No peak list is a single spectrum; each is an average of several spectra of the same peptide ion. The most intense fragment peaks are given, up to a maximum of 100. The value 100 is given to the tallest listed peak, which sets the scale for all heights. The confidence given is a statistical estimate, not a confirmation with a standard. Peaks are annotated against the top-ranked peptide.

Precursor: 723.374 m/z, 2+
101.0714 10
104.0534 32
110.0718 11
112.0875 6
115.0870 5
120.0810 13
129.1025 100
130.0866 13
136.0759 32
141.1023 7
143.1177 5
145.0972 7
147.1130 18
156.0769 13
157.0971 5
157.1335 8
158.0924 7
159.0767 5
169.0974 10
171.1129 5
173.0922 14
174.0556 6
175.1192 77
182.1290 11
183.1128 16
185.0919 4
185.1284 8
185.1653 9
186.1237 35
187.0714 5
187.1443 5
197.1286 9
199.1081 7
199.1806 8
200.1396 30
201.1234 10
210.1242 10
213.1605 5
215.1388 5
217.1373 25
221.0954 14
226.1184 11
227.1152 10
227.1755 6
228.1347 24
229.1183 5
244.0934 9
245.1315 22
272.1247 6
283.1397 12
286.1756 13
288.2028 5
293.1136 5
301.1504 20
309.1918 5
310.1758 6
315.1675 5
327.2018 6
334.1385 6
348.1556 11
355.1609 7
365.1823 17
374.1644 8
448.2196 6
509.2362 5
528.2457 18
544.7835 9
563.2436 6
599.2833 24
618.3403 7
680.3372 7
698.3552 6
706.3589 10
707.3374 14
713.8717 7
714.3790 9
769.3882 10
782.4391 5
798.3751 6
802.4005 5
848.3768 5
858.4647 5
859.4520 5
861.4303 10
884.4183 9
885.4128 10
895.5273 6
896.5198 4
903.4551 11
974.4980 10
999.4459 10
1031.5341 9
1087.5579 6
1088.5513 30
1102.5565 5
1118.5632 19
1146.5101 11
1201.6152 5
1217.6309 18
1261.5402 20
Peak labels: 175.1192 y1 +R | 618.3403 y5 | 861.4303 y7 +NE | 1031.5341 y9 +GL | 1118.5632 y10 +S | 1217.6309 y11 +V | 229.1183 b2 +Q[Deamidated]V | 158.0924 y1-17 | 310.1758 b3-18 | 201.1234 a2 | 101.0714 Q immonium | 104.0534 M immonium | 112.0875 R-17 immonium
Sequences that fit:
1. Q[Deamidated]VVSGLNEAQLMR - very high
Modifications: deamidation on Q1 | Molecular formula: C60H104N18O21S | Calculated mass: 1444.7344 Da | Matched intensity: 18% | Cleavages seen: 6 of 12 | From protein: Putative glutamate--cysteine ligase 2 (ybdK, P77213) | Residues: 337-349 | Species: Escherichia coli | Residues the ladder does not order: Q1-V2, G5-L6, N7-E8, A9-M12
Probable second peptide in the scan: MLINATQQEELR [z=2] - 245.1315 b2 | 288.2028 y2 | 802.4005 y6 | 903.4551 y7 | 974.4980 y8 | 1201.6152 y10

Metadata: Sampled organism(s): Escherichia coli. Fragment ions were generated by HCD.